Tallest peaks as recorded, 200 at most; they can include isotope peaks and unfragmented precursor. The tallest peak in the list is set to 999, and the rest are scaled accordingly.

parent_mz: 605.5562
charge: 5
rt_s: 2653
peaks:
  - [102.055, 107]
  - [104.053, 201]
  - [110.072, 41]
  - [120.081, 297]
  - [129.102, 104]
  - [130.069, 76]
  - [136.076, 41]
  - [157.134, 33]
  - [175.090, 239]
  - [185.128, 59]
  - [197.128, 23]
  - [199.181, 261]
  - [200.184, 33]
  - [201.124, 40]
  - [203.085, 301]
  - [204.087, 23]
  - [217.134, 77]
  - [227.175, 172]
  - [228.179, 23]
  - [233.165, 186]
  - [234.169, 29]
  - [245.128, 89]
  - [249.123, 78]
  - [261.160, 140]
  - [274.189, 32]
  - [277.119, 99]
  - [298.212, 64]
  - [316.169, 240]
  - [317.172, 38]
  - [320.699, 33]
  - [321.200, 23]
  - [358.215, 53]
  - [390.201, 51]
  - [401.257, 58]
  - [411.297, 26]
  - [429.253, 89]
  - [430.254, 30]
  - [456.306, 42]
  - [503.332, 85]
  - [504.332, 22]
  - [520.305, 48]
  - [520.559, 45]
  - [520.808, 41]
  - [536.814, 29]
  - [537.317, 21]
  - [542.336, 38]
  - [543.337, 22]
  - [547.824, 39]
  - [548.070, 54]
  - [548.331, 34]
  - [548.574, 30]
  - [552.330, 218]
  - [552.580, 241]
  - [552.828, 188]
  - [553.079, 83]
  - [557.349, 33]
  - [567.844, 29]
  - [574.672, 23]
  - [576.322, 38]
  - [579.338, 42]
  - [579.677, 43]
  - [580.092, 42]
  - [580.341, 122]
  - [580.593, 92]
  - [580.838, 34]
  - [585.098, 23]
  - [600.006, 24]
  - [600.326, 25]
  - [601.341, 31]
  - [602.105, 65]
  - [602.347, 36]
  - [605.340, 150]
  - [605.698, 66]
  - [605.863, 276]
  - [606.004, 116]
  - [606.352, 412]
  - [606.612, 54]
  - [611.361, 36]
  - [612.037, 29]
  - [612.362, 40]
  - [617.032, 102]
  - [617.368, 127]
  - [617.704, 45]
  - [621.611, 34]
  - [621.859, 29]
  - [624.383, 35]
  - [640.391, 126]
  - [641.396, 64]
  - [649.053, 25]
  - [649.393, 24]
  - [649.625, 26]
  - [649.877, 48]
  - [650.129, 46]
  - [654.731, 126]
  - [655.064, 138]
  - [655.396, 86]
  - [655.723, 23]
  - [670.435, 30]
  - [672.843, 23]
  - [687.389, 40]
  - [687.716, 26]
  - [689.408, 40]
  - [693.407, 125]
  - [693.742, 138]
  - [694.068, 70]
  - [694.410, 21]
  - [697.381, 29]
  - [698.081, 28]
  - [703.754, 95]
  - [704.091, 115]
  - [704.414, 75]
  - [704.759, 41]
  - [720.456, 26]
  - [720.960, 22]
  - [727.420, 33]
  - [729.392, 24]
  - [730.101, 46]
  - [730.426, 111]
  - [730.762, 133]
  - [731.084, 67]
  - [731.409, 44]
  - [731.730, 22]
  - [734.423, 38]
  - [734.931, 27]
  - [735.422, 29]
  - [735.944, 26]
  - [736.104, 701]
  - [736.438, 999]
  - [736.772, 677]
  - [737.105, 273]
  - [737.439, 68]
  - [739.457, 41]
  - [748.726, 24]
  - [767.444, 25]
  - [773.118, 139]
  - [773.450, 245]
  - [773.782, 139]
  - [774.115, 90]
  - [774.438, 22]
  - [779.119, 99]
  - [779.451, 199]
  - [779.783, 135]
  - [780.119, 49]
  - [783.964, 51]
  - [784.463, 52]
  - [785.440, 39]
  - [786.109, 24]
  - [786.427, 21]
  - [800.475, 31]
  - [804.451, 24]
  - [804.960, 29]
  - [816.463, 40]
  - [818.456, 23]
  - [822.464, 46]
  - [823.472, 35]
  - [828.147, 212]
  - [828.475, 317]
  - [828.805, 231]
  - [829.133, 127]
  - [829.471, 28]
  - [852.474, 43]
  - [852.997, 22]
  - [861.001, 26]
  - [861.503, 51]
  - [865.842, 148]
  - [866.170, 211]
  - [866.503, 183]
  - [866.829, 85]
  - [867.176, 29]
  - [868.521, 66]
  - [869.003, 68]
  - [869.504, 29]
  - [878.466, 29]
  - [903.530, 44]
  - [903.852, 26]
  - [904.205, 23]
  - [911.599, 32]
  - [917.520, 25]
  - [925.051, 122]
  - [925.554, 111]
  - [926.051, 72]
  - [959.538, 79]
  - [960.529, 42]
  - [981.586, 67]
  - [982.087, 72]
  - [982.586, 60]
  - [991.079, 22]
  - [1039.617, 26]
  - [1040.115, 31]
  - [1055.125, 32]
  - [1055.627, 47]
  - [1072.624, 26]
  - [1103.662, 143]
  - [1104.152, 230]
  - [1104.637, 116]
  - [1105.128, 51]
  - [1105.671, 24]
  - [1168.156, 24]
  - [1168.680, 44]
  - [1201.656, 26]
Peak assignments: none
Proposed peptides: no reliable match
Measured neutral mass: 3022.745 Da

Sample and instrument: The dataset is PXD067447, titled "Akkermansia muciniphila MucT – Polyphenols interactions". Sample origin: Akkermansia muciniphila ATCC BAA-835. Digestion was done with trypsin. The spectra come from Orbitrap Exploris 480, and fragmentation was by HCD.